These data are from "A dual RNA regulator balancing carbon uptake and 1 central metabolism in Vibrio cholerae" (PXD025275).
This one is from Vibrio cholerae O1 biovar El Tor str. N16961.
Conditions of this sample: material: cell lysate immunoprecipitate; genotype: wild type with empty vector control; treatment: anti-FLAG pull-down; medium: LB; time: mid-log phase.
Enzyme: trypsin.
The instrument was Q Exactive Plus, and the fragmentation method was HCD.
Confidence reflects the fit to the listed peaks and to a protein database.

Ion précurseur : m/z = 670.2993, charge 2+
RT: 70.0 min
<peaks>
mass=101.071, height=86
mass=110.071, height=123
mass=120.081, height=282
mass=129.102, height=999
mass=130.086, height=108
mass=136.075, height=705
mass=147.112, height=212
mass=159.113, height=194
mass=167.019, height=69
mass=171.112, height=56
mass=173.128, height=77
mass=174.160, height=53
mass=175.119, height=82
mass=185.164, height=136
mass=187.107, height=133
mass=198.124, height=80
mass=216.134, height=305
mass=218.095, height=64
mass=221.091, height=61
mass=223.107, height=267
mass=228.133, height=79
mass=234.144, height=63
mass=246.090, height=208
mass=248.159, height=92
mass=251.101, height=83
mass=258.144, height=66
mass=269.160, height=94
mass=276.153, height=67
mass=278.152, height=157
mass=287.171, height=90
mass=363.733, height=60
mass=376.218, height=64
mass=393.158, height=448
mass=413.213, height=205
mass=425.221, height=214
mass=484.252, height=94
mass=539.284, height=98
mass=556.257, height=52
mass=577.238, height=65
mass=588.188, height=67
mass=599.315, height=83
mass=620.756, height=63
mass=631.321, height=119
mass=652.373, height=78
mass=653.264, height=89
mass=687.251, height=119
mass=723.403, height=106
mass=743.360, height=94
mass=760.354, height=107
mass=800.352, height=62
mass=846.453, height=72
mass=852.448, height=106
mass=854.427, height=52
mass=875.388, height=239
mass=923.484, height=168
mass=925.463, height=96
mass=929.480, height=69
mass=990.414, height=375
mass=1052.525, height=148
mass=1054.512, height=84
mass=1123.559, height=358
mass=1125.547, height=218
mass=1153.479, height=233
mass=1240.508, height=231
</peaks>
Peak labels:
110.071: H immonium
120.081: F immonium
129.102: y1-H2O+
130.086: y1-NH3+
136.075: Y immonium
147.112: y1+
159.113: a2+
187.107: b2+
258.144: y2-H2O+
276.153: y2+
413.213: y3+
484.252: y4+
577.238: y9++
620.756: y10++
631.321: y5+
760.354: y6+
875.388: y7+
990.414: y8+
1153.479: y9+
1240.508: y10+
Candidates, best first: {"VSYDDEFAHEK": "90%"}
Mods: none
Formula: C59H82N14O22
Calculated monoisotopic mass: 1338.5728 Da
Precursor mass error: +8.4 ppm
Backbone bonds with an ion: 10 of 10
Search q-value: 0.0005
Source protein: Aldehyde-alcohol dehydrogenase (VC_2033, Q9KQG5)
Protein's organism: Vibrio cholerae
Observed mass: 1338.584 Da
Order not fixed by the main ion series: none